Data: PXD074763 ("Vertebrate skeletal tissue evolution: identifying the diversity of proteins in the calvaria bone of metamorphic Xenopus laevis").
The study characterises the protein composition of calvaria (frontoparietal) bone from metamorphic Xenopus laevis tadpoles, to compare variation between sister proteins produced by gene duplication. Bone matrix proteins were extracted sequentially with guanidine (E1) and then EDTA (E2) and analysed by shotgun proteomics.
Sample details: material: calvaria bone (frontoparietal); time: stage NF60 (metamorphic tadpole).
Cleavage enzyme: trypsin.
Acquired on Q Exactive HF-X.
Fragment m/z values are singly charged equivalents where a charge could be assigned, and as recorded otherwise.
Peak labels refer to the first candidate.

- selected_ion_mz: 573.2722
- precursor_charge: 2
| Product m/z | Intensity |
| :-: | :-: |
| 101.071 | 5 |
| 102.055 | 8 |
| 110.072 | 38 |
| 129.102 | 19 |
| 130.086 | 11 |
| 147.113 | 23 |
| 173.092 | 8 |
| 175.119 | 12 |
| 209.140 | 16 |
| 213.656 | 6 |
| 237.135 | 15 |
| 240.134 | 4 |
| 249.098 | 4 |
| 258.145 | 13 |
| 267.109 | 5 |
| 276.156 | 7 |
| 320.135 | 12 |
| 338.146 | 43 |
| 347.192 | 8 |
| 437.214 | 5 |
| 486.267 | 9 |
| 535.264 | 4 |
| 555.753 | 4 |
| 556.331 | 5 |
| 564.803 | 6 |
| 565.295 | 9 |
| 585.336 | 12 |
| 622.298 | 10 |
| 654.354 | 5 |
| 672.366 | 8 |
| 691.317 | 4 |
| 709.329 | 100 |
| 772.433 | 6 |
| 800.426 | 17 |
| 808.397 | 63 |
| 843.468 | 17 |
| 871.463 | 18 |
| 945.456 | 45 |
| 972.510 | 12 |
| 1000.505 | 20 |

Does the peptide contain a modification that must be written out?
Yes, specifically carbamidomethylation on C8.

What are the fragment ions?
y1 at 175.119, y4 at 535.264, y5 at 622.298, y6 at 709.329, y7 at 808.397, y8 at 945.456, b3 at 338.146, b4 at 437.214, y6-H2O at 691.317, b3-H2O at 320.135, a2 at 173.092, int. HV-CO at 209.140, int. HV at 237.135, int. EH-H2O at 249.098, int. EH at 267.109, E immonium at 102.055, H immonium at 110.072

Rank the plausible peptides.
AEHVSSSC(cam)LR
Estimated probability: 99%

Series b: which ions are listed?
b3 and b4.